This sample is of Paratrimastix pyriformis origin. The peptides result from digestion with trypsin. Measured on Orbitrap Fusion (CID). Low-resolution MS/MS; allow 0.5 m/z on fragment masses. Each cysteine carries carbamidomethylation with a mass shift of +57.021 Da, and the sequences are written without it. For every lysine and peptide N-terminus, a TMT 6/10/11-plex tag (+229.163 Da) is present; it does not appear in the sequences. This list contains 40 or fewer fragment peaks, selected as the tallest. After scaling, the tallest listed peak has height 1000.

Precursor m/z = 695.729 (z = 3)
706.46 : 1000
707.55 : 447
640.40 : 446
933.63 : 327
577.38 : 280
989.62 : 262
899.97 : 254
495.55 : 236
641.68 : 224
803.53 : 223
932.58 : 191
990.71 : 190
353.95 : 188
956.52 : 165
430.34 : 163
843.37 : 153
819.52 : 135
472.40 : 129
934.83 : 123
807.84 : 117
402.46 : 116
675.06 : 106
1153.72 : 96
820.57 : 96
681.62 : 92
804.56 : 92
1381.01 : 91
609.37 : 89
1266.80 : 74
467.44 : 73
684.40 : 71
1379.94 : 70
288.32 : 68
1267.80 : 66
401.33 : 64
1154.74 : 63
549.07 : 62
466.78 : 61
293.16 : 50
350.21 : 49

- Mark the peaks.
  {"y2": 288.32, "y3": 401.33, "y4": 472.40, "y5": 609.37, "y6": 706.46, "y6++": 353.95, "y7": 819.52, "y8": 933.63, "y8++": 467.44, "y9++": 549.07, "y10": 1153.72, "y11++": 641.68, "b2": 430.34, "b4": 640.40, "b5": 803.53, "b6": 932.58, "b6++": 466.78, "b7": 989.62, "b7++": 495.55, "b9": 1266.80, "b10": 1379.94, "b12++": 807.84, "b13++": 843.37, "b14++": 899.97, "b15++": 956.52, "b10-H2O++": 681.62, "b5++ or a2": 402.46, "y6 isotope": 707.55, "b5 isotope": 804.56, "y8 isotope": 934.83, "b7 isotope": 990.71, "y10 isotope": 1154.74, "b9 isotope": 1267.80}

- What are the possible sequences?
  1. TVPIYEGYNLPHAILR	95%

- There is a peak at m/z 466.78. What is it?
  m/z 466.78: b6++, the first 6 residues (TVPIYE), charge 2+.

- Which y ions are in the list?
  y2, y3, y4, y5, y6, y7, y8, y9, y10 and y11.

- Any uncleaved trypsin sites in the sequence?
  Zero.

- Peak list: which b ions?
  b2, b4, b5, b6, b7, b9, b10, b12, b13, b14 and b15.